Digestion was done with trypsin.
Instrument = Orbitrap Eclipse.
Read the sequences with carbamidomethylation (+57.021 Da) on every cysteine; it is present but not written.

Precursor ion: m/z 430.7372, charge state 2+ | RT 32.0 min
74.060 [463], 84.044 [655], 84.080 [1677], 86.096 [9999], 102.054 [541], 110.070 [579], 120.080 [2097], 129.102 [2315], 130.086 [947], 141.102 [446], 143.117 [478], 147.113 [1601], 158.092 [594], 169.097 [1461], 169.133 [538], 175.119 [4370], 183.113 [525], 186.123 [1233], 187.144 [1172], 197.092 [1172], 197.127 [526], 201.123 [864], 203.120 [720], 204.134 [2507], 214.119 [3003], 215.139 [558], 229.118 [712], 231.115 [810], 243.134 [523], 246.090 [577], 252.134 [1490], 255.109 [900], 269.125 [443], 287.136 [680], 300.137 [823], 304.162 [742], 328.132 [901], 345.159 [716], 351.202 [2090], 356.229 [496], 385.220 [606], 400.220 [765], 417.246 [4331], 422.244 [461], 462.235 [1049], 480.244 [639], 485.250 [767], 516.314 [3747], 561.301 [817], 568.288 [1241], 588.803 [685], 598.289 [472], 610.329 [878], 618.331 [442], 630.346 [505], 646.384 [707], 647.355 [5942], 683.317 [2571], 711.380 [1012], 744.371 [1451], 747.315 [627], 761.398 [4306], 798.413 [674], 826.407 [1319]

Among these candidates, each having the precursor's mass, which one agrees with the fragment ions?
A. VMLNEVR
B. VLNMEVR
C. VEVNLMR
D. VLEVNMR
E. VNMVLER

Option E, VNMVLER. Count the b and y ions that match: 4 for A, 2 for B, 3 for C, 2 for D and 8 for E.

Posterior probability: 0.99
Peak assignments: immonium L/I (86.096); y5 (647.355); y1 (175.119); y3 (417.246); y6 (761.398); y4 (516.314); b2 (214.119); y6-NH3 (744.371); a2 (186.123); b2-NH3 (197.092); b3-NH3 (328.132); int. MV (231.115); y3-NH3 (400.220); y2 (304.162); int. MV-CO (203.120); b3 (345.159); y2-NH3 (287.136); immonium E-H2O (84.044); y1-NH3 (158.092); int. NM (246.090); int. LE-CO (215.139); immonium E (102.054); int. LE (243.134)